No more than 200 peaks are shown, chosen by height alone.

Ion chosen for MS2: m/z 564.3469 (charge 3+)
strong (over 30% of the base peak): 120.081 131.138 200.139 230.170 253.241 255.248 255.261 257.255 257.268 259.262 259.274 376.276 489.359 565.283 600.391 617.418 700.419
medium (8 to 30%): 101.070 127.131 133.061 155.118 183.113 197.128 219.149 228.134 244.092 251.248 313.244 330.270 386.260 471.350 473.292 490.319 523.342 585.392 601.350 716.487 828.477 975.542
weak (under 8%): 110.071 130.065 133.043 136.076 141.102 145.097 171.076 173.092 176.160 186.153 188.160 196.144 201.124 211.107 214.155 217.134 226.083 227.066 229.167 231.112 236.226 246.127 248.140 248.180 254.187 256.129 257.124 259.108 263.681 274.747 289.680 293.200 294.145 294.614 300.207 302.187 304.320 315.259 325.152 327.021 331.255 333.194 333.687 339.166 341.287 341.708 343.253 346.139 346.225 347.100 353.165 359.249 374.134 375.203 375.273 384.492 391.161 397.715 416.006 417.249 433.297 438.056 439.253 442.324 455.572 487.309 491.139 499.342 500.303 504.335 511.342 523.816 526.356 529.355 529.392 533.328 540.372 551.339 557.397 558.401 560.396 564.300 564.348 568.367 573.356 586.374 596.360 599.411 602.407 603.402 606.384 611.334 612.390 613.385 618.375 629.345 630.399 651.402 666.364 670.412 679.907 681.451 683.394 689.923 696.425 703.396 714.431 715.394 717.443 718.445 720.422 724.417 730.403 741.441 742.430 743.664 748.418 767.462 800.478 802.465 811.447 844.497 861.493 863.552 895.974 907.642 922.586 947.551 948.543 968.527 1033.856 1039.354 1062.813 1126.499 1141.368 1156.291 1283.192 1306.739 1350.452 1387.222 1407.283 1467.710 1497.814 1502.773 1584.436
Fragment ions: y1 +K[TMT6plex] at 376.276; y4 +NIN at 717.443; y8^2+ at 601.350; b1 +[TMT6plex]-L at 343.253; b2 +F at 490.319; b3 +L at 603.402; b4 +I at 716.487; y1-NH3 at 359.249; y2-NH3 at 473.292; y3-NH3 at 586.374; y4-NH3 at 700.419; y5-H2O at 828.477; y9-NH3^2+ at 666.364; b3-H2O at 585.392; a1 at 315.259; Imm-F at 120.081; tag ion at 230.170; reporter ion at 127.131; reporter ion at 131.138; y4 iso1 at 718.445
Suggested sequence: [TMT6plex]-LFLIEENINK[TMT6plex] (prob. 85%); or [TMT6plex]-LFLIEENNIK[TMT6plex] (prob. 5%)
The order of two neighbouring residues is in doubt.
Elemental formula: C73[13C]8H133N15[15N]2O21 | Theoretical neutral mass: 1690.0071 Da | Cleavages seen: 6 of 9 | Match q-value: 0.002 | From protein: Uncharacterized protein (MGAL_10B050956, A0A8B6HBV9) | Location: 367-376 | Species: Mytilus galloprovincialis | Precursor neutral mass: 1690.019 Da

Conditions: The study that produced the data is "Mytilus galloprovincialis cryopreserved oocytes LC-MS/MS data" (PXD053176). Organism of origin: Mytilus galloprovincialis. Digestion protease: trypsin. MS used: LTQ Orbitrap Elite.